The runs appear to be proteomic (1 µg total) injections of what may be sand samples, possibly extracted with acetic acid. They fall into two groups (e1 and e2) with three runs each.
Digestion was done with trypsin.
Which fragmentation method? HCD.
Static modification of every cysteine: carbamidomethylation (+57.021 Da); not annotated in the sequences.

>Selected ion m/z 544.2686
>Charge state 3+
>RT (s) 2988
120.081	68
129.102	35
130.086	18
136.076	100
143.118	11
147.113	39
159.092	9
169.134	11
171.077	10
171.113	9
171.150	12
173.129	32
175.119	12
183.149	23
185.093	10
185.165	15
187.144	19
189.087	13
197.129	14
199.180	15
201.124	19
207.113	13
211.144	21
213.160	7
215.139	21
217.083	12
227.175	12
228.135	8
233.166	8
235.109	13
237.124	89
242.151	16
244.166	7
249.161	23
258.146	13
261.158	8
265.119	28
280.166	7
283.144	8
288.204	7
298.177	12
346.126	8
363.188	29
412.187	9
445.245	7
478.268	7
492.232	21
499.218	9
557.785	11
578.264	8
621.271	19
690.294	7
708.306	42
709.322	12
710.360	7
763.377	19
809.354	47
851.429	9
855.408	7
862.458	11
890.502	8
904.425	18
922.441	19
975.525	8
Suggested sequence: TYFSPLLTSEESEK 99%
Mods: none
Molecular formula: C73H111N15O27
Theoretical neutral mass: 1629.7774 Da
Precursor error: +4.0 ppm
Matched intensity: 73%
Neutral mass: 1629.784 Da
Stretches of unproven order: T1-Y2, P5-L6, S12-E13
Peak identities:
y1: 147.113
y3: 363.188
y4: 492.232
y5: 621.271
y6: 708.306
y7: 809.354
y8: 922.441
b2: 265.119
b3: 412.187
b4: 499.218
y1-H2O: 129.102
y1-NH3: 130.086
y2-H2O: 258.146
y6-H2O: 690.294
y8-H2O: 904.425
y10-H2O 2+: 557.785
b5-H2O: 578.264
a2: 237.124
internal TS-H2O: 171.077
internal PL-CO: 183.149
internal SP: 185.093
internal LT-CO: 187.144
internal TS: 189.087
internal LT-H2O: 197.129
internal LL-CO: 199.180
internal FS-CO: 207.113
internal PL: 211.144
internal LT: 215.139
internal SE: 217.083
internal LL: 227.175
internal FS: 235.109
internal SPL-H2O: 280.166
internal SPL: 298.177
internal SEE: 346.126
internal FSPL: 445.245
immonium F: 120.081
immonium Y: 136.076